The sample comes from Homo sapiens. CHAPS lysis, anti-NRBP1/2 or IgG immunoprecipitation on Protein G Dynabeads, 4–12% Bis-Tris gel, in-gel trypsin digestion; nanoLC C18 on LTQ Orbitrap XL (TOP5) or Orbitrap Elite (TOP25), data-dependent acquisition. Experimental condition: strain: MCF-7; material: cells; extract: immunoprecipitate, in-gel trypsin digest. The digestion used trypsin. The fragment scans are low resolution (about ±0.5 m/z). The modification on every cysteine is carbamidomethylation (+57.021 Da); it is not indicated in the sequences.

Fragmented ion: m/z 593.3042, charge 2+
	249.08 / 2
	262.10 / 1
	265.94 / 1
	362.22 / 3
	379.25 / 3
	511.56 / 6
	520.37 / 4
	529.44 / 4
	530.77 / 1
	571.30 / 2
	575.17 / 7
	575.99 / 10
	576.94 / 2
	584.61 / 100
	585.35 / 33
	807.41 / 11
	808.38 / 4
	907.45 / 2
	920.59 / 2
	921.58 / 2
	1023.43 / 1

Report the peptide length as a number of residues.
A total of 9 residues.

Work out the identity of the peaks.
{"249.08": "b2-17", "262.10": "y2", "362.22": "b3-17", "379.25": "b3", "584.61": "precursor-18^2", "807.41": "y6", "808.38": "y6 iso1", "907.45": "b7-17"}

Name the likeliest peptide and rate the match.
1. QHIPYREDK | 0.99

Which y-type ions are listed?
y2 and y6.

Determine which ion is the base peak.
m/z 584.61 is identified as precursor-18^2, representing the whole peptide after loss of water.

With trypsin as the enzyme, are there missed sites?
The number of missed sites is 1: after R6.

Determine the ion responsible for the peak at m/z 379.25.
Identity of m/z 379.25: b3 - the first 3 residues (QHI), charge 1+.